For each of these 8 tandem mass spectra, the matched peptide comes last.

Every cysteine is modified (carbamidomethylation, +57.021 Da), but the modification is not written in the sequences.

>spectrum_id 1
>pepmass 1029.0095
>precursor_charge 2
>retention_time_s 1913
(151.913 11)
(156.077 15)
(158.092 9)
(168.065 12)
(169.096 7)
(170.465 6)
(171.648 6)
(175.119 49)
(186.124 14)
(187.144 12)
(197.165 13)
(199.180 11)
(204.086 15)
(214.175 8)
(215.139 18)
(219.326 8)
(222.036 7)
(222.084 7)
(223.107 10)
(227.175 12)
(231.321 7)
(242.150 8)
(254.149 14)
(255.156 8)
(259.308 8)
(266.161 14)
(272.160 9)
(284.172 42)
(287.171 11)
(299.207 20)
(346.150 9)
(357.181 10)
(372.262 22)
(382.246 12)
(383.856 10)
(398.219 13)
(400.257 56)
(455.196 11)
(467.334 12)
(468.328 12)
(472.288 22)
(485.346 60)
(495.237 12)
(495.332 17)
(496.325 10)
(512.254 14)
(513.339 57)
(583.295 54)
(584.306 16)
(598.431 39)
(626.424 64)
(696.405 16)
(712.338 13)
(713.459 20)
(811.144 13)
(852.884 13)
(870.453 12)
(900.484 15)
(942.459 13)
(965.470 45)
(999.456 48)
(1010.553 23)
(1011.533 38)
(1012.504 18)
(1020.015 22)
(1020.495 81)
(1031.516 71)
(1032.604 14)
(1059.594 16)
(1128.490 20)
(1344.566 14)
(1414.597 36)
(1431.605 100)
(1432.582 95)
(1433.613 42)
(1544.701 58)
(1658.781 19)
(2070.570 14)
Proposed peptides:
* KGTILISSEEGETEANNHK (confidence 99%)
Molecular formula: C85H141N25O34
Calculated monoisotopic mass: 2056.0073 Da
Error: -1.4 ppm
Order taken from the database: K1-G2, S8-E9, G11-T13, H18-K19
Peak identities: y2 at 284.172; y3 at 398.219; y4 at 512.254; y5 at 583.295; y6 at 712.338; y9 at 999.456; y10 at 1128.490; y12 at 1344.566; y13 at 1431.605; y14 at 1544.701; b2 at 186.124; b3 at 287.171; b4 at 400.257; b5 at 513.339; b6 at 626.424; b7 at 713.459; y2-H2O at 266.161; y4-NH3 at 495.237; b2-NH3 at 169.096; b4-H2O at 382.246; b5-H2O at 495.332; a4 at 372.262; a5 at 485.346; a6 at 598.431; precursor-H2O++ at 1020.015; precursor-NH3++ at 1020.495; int(TI-CO) at 187.144; int(IL-CO) at 199.180; int(TI) at 215.139; int(IL) at 227.175; int(GTI-H2O) at 254.149; int(GTI) at 272.160

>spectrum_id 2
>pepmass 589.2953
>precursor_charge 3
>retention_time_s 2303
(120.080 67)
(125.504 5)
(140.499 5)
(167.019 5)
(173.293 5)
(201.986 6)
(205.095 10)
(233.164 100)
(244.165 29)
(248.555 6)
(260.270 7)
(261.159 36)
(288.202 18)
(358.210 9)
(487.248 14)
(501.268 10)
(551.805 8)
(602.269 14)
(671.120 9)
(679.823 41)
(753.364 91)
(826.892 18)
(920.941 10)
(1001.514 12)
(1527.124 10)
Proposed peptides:
* IFFGANDSALKDENPK (confidence 99%)
Molecular formula: C79H120N20O26
Calculated monoisotopic mass: 1764.8683 Da
Error: -2.4 ppm
Order taken from the database: G4-D7, S8-K11, P15-K16
Peak identities: y2 at 244.165; y3 at 358.210; y4 at 487.248; y5 at 602.269; y9 at 1001.514; y9++ at 501.268; y13++ at 679.823; y14++ at 753.364; y15++ at 826.892; b2 at 261.159; a2 at 233.164; int(FG) at 205.095; immonium F at 120.080

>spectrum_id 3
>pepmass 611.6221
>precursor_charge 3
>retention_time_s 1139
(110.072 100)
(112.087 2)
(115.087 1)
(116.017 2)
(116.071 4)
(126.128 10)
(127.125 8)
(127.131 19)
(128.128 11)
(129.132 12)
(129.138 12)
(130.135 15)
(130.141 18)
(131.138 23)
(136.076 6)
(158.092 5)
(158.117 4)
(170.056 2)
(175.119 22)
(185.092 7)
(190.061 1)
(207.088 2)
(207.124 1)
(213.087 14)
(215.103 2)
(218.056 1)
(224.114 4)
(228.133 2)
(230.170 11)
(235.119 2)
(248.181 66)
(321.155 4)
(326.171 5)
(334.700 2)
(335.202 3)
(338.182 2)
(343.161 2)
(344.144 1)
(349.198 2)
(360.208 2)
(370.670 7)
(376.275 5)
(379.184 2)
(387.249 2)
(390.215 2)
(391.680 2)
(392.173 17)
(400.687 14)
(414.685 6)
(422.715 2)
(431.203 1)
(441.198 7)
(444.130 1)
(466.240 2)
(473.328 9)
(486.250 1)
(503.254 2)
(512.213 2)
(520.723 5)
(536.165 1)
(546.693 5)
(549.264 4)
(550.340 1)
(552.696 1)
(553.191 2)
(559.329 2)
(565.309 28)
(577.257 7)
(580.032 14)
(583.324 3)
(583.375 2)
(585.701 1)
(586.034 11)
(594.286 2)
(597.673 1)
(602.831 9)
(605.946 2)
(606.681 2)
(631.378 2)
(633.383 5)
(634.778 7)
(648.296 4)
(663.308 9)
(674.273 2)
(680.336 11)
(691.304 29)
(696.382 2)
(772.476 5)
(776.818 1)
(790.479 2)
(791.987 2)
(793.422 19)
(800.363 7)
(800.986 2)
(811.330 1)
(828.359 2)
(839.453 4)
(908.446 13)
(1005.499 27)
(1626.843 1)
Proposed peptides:
* [Carbamyl]-TKSGCNHPDLDVQYR (confidence 90%)
Molecular formula: C75H117N25O27S
Calculated monoisotopic mass: 1831.8271 Da
Error: +9.4 ppm
Order taken from the database: T1-H7
Peak identities: y1 at 175.119; y2 at 338.182; y3 at 466.240; y4 at 565.309; y5 at 680.336; y6 at 793.422; y7 at 908.446; y8 at 1005.499; y8++ at 503.254; b10++ at 577.257; y1-NH3 at 158.092; y2-NH3 at 321.155; y5-NH3 at 663.308; b3-NH3 at 343.161; precursor-NH3+++ at 605.946; int(PDL) at 326.171; int(DLD) at 344.144; int(PDLD) at 441.198; immonium H at 110.072; immonium R-NH3 at 112.087; immonium Y at 136.076

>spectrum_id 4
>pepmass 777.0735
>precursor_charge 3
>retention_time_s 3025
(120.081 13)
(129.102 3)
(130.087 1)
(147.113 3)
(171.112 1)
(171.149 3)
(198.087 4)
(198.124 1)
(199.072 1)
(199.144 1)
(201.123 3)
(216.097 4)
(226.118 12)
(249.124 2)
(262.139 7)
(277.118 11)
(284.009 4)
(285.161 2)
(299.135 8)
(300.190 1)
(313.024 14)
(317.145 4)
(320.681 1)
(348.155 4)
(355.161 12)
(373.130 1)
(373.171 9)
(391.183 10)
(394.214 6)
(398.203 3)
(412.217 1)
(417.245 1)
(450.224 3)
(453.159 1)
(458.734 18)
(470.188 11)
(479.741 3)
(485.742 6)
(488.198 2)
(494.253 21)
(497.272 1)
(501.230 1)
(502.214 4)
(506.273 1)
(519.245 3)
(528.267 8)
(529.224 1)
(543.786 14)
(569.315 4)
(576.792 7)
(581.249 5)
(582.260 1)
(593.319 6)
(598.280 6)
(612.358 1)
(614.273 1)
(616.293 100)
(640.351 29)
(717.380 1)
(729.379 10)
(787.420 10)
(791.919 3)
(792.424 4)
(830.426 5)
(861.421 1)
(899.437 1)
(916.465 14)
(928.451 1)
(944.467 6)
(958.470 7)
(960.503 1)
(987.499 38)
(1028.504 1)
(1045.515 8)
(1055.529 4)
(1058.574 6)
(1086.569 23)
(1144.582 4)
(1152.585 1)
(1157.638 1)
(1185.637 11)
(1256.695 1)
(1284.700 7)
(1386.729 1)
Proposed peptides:
* RINNAAFEAVVVTNTIPQEDK (confidence 99%)
Molecular formula: C101H165N29O34
Calculated monoisotopic mass: 2328.2074 Da
Error: -3.7 ppm
Order taken from the database: R1-A5
Peak identities: y1 at 147.113; y2 at 262.139; y3 at 391.183; y4 at 519.245; y5 at 616.293; y6 at 729.379; y7 at 830.426; y8 at 944.467; y9 at 1045.515; y10 at 1144.582; b5 at 569.315; b5++ at 285.161; b6 at 640.351; b6++ at 320.681; b7 at 787.420; b7++ at 394.214; b8 at 916.465; b8++ at 458.734; b9 at 987.499; b9++ at 494.253; b10 at 1086.569; b10++ at 543.786; b11 at 1185.637; b11++ at 593.319; b12 at 1284.700; y1-H2O at 129.102; y1-NH3 at 130.087; y3-H2O at 373.171; y4-H2O at 501.230; y4-NH3 at 502.214; y5-H2O at 598.280; b8-NH3 at 899.437; b8-NH3++ at 450.224; b9-NH3++ at 485.742; b15-H2O++ at 791.919; a6 at 612.358; a10 at 1058.574; a11 at 1157.638; int(AV) at 171.112; int(VV-CO) at 171.149; int(TN-H2O) at 198.087; int(PQ-CO) at 198.124; int(VV) at 199.144; int(VT) at 201.123; int(TN) at 216.097; int(PQ) at 226.118; int(FE-CO) at 249.124; int(FE) at 277.118; int(TNT-H2O) at 299.135; int(VVT) at 300.190; int(TNT) at 317.145; int(AFE) at 348.155; int(PQE) at 355.161; int(PQED) at 470.188; immonium F at 120.081; b15-H2O++ isotope at 792.424

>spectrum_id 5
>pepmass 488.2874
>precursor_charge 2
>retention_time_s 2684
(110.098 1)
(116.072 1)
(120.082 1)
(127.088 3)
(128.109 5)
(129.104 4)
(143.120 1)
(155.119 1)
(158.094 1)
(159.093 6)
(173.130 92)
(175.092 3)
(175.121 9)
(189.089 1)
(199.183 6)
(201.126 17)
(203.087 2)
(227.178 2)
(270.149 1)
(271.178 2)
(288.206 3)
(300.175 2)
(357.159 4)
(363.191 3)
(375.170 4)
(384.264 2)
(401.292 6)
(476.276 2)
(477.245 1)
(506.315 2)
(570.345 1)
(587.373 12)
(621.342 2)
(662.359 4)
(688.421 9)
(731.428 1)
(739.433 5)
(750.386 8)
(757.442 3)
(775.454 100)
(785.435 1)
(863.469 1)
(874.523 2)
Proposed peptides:
* TVSTWLLR (confidence 99%)
Molecular formula: C45H74N12O12
Calculated monoisotopic mass: 974.5549 Da
Error: +5.5 ppm
Order taken from the database: none
Peak identities: y1 at 175.121; y2 at 288.206; y3 at 401.292; y4 at 587.373; y5 at 688.421; y6 at 775.454; y7 at 874.523; b2 at 201.126; y1-NH3 at 158.094; y2-NH3 at 271.178; y3-NH3 at 384.264; y4-NH3 at 570.345; y6-H2O at 757.442; b3-H2O at 270.149; a2 at 173.130; int(ST) at 189.089; int(LL-CO) at 199.183; int(LL) at 227.178; int(WL) at 300.175; int(STW-H2O) at 357.159; int(STW) at 375.170; immonium W at 159.093

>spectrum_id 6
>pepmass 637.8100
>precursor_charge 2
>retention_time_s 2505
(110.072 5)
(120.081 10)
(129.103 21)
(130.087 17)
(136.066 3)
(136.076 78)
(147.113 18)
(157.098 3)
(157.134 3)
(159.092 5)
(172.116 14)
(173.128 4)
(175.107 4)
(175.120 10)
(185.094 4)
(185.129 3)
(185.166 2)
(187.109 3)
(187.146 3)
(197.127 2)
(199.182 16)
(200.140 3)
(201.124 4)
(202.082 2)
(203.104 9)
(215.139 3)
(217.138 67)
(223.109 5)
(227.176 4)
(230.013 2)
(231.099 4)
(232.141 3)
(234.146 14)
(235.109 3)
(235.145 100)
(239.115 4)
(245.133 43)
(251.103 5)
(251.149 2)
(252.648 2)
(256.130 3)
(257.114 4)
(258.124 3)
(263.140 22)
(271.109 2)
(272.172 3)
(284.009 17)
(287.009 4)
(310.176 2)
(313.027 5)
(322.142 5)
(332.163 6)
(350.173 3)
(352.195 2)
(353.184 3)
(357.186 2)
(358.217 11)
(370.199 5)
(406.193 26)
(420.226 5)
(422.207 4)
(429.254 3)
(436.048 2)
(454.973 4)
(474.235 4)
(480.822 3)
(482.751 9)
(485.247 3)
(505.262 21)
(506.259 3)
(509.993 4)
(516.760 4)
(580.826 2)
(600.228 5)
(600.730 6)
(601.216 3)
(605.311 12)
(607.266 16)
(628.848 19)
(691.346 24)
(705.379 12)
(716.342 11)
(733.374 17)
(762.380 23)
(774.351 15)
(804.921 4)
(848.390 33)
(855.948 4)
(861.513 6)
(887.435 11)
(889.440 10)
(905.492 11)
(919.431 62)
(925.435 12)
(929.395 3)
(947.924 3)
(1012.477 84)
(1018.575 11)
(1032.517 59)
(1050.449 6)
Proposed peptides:
* YVSYAWVGDSK (confidence 99%)
Molecular formula: C60H83N13O18
Calculated monoisotopic mass: 1273.5979 Da
Error: +5.9 ppm
Order taken from the database: Y1-V2, G8-D9
Peak identities: y1 at 147.113; y2 at 234.146; y4 at 406.193; y5 at 505.262; y6 at 691.346; y7 at 762.380; y8 at 925.435; y9 at 1012.477; b2 at 263.140; b3 at 350.173; y1-H2O at 129.103; y1-NH3 at 130.087; b2-H2O at 245.133; b3-H2O at 332.163; a2 at 235.145; int(VG) at 157.098; int(VS) at 187.109; int(SY-CO) at 223.109; int(YA) at 235.109; int(SY) at 251.103; int(AW) at 258.124; int(SYA) at 322.142; immonium Y at 136.076; immonium W at 159.092

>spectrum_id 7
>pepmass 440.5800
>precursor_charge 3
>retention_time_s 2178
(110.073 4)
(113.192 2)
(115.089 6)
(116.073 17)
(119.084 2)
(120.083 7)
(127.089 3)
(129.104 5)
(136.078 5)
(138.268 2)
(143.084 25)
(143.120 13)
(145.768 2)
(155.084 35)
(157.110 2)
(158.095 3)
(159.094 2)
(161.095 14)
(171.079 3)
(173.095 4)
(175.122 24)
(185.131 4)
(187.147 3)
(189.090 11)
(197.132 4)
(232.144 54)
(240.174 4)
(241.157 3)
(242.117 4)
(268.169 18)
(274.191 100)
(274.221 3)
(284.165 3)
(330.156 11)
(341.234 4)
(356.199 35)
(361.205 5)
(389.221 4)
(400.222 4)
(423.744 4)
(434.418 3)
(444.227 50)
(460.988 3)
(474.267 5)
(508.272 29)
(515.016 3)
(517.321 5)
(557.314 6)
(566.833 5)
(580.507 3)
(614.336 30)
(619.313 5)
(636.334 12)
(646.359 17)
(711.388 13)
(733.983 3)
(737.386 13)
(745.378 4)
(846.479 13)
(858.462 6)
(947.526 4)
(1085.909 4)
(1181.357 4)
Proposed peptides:
* STLATSLEKDVR (confidence 99%)
Molecular formula: C55H98N16O21
Calculated monoisotopic mass: 1318.7092 Da
Error: +6.8 ppm
Order taken from the database: S1-T2, L3-A4, S6-L7
Peak identities: y1 at 175.122; y2 at 274.191; y3 at 389.221; y4 at 517.321; y5 at 646.359; y7 at 846.479; y7++ at 423.744; y8 at 947.526; y8++ at 474.267; b2 at 189.090; y1-H2O at 157.110; y1-NH3 at 158.095; b2-H2O at 171.079; b3-H2O at 284.165; a2 at 161.095

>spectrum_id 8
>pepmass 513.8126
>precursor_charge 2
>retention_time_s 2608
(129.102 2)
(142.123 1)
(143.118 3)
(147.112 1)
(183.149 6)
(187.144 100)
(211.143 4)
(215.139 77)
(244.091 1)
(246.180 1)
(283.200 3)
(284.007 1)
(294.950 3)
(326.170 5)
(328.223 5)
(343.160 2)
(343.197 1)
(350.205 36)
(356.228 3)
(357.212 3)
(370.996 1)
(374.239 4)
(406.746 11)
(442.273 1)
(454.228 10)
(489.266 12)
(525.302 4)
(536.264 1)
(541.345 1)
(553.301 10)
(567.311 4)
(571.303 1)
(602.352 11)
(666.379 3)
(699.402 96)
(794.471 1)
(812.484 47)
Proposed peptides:
* TILPIDQVK (confidence 99%)
Molecular formula: C47H83N11O14
Calculated monoisotopic mass: 1025.6121 Da
Error: -1.4 ppm
Order taken from the database: T1-I2
Peak identities: y1 at 147.112; y2 at 246.180; y3 at 374.239; y4 at 489.266; y5 at 602.352; y6 at 699.402; y6++ at 350.205; y7 at 812.484; y7++ at 406.746; b2 at 215.139; b3 at 328.223; y1-H2O at 129.102; y3-H2O at 356.228; y3-NH3 at 357.212; y7-H2O at 794.471; a2 at 187.144; int(LP-CO) at 183.149; int(LP) at 211.143; int(DQ) at 244.091; int(PID) at 326.170; int(DQV) at 343.160; int(PIDQ) at 454.228; int(PIDQV) at 553.301

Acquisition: The sample analysed here came from Homo sapiens. Fragmentation used: HCD.